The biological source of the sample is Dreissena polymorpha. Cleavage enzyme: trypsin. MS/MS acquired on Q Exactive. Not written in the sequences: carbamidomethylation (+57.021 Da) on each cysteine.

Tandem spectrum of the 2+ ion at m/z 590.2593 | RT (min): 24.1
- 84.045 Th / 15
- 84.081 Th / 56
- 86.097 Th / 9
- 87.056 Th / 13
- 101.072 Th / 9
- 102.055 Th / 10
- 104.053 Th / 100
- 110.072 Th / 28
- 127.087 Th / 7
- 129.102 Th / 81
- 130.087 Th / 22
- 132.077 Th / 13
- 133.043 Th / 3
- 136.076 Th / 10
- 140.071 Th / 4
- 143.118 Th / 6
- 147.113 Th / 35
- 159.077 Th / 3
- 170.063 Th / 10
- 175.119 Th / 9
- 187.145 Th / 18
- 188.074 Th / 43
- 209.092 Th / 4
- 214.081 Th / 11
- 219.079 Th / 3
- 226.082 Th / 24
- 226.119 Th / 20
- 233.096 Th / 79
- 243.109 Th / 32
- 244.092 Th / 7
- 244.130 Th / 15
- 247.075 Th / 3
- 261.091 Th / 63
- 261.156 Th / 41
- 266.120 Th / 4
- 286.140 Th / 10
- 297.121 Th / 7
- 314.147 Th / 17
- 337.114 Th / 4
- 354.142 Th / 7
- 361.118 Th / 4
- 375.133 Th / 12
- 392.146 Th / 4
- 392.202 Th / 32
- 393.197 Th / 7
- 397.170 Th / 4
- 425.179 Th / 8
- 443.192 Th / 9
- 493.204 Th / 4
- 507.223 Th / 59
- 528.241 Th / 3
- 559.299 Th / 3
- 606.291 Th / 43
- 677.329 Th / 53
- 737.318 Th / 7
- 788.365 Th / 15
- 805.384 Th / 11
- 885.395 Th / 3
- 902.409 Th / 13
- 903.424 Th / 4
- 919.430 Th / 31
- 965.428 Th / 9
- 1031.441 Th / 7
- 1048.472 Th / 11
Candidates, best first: {"MENQAVDMNK": "firm, 99%"}
Mods: none; Elemental formula: C46H78N14O18S2; Theoretical neutral mass: 1178.5060 Da; Precursor error: -1.6 ppm; Protein's organism: Dreissena polymorpha; Observed mass: 1178.504 Da; Stretches of unproven order: D7-M8
Interpreted peaks: 84.045 is imm(E-H2O) | 84.081 is imm(K-NH3) | 87.056 is imm(N) | 101.072 is imm(Q) | 102.055 is imm(E) | 104.053 is imm(M) | 129.102 is y1-H2O | 130.087 is y1-NH3 | 147.113 is y1 | 219.079 is int DM-CO | 226.082 is int EN-H2O | 233.096 is a2 | 243.109 is int NQ | 244.092 is int EN | 244.130 is y2-NH3 | 247.075 is int DM | 261.091 is b2 | 261.156 is y2 | 286.140 is int AVD | 314.147 is int NQA | 361.118 is int DMN | 375.133 is b3 | 443.192 is int ENQA | 507.223 is y4 | 606.291 is y5 | 677.329 is y6 | 788.365 is y7-NH3 | 805.384 is y7 | 902.409 is y8-NH3 | 919.430 is y8 | 1031.441 is y9-NH3 | 1048.472 is y9